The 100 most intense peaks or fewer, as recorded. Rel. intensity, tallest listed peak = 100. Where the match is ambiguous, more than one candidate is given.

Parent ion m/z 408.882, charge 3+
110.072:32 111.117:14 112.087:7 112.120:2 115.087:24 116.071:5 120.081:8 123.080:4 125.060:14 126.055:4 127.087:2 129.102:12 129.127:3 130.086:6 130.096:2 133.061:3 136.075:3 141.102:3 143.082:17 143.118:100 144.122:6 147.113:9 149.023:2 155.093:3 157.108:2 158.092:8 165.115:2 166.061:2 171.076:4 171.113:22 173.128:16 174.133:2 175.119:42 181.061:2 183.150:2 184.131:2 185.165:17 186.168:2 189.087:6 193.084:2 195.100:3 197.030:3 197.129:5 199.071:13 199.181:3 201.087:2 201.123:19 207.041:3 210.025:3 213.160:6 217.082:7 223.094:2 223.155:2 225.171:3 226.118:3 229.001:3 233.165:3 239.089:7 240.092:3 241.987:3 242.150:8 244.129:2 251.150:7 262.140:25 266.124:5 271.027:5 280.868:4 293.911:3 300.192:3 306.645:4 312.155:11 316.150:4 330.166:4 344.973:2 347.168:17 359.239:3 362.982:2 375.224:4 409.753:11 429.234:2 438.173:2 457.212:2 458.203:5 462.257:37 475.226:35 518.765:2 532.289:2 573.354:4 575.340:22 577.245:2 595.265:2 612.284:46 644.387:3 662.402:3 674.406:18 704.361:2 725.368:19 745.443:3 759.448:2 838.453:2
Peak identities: 110.072 -> immonium H, 112.087 -> immonium R-NH3, 143.118 -> a2, 144.122 -> a2 iso1, 157.108 -> y1-H2O, 158.092 -> y1-NH3, 171.113 -> b2, 173.128 -> int SL-CO, 174.133 -> int SL-CO iso1, 175.119 -> y1, 189.087 -> int ES-CO, 199.071 -> int ES-H2O, 201.123 -> int SL, 217.082 -> int ES, 223.155 -> int LH-CO, 251.150 -> int LH, 266.124 -> int HQ, 306.645 -> y5++, 312.155 -> int ESL-H2O, 316.150 -> int VES, 330.166 -> int ESL, 347.168 -> y3, 429.234 -> int VESL, 438.173 -> int HQGD, 457.212 -> y4-H2O, 458.203 -> y4-NH3, 475.226 -> y4, 518.765 -> y9-H2O++, 612.284 -> y5, 725.368 -> y6, 838.453 -> y7
Top candidate: AVESLLHQGDR, probability 0.99
Modifications: none; Elemental formula: C51H85N17O18; Calculated mass: 1223.6258 Da; Intensity explained: 53%; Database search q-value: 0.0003; Precursor neutral mass: 1223.624 Da; Order not shown by the fragments: A1-V2, E3-S4, G9-D10

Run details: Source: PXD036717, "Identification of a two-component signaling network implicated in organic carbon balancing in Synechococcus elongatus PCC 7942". This one is from Synechococcus elongatus PCC 7942 = FACHB-805. Experimental condition: strain: PCC 7942; material: cells; genotype: sucrose export strain (CscB-SPS); extract: streptavidin-enriched biotinylated proteins; comparison: RpaA-APEX2 bait versus parent strain without fusion. Proteins were cut into peptides with trypsin. Instrument used: Q Exactive. Fragment m/z values are singly charged equivalents where a charge could be assigned, and as recorded otherwise.